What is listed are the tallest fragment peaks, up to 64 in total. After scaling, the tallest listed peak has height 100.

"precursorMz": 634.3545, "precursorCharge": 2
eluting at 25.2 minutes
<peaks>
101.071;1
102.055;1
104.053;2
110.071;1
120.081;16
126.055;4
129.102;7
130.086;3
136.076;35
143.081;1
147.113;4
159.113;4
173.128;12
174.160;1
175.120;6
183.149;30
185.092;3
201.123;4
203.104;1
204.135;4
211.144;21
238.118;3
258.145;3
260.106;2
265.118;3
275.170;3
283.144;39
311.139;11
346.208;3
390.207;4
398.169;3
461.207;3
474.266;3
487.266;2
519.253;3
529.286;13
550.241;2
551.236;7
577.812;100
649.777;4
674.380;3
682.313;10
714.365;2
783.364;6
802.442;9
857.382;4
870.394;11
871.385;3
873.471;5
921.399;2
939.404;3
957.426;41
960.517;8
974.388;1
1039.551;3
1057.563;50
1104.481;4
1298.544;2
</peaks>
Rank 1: LPPSAGASIQAAGK [very strong, 99%]
Monoisotopic mass: 1266.6932 Da; Precursor mass error: +1.0 ppm; Measured neutral mass: 1266.694 Da
Fragment matches:
101.071 immonium Q
129.102 y1-H2O+
130.086 y1-NH3+
143.081 AA internal
147.113 y1+
173.128 SI-CO internal
183.149 a2+
185.092 PS internal
201.123 SI internal
204.135 y2+
211.144 b2+
258.145 y3-NH3+
275.170 y3+
346.208 y4+
474.266 y5+
529.286 y12++
577.812 y13++
674.380 y7+
802.442 y9+
873.471 y10+
960.517 y11+
1039.551 y12-H2O+
1057.563 y12+

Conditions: The sample was sourced from Toxoplasma gondii RH. Sample conditions: strain: RH Δku80 TATi; material: tachyzoites; treatment: biotin; dose: 150 µM; time: 24 h; medium: ED1 medium in human foreskin fibroblasts; extract: streptavidin pulldown. Digestion enzyme: trypsin. For these measurements the instrument was Q Exactive.